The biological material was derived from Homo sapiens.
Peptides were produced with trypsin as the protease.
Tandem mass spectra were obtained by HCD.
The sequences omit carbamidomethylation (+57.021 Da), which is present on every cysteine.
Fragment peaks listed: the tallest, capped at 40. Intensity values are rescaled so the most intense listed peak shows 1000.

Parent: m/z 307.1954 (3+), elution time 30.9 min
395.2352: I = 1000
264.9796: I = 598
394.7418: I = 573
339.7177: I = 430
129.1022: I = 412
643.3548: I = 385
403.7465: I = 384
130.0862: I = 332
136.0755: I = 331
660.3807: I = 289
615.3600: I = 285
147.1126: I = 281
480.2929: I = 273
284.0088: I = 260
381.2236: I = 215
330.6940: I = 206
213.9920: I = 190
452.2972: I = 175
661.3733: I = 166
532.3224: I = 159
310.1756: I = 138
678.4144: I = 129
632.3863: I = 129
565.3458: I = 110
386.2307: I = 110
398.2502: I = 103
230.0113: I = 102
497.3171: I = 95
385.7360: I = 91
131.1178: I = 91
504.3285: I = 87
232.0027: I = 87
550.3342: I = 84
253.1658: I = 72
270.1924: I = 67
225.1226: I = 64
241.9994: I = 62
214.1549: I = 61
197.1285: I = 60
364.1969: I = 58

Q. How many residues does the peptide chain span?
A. A total of 7 residues.

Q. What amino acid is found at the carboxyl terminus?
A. The residue is lysine (K).

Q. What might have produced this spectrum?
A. IQLRVYK (99%)

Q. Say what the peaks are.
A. 147.1126: y(1), 310.1756: y(2), 565.3458: y(4), 339.7177: y(5)²⁺, 403.7465: y(6)²⁺, 129.1022: y(1)-H2O, 130.0862: y(1)-NH3, 395.2352: y(6)-NH3²⁺, 225.1226: b(2)-NH3, 214.1549: a(2), 398.2502: internal-QLR, 497.3171: internal-QLRV, 532.3224: internal-LRVY, 136.0755: Imm-Y

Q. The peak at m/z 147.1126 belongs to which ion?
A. m/z 147.1126 represents y(1), namely the last residue (K), charge 1+.

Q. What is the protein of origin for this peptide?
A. Cell surface glycoprotein MUC18 (MCAM, P43121), residues 128 to 134.

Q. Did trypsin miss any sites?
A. The sequence shows 1: after R4.

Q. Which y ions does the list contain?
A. y1, y2, y4, y5 and y6.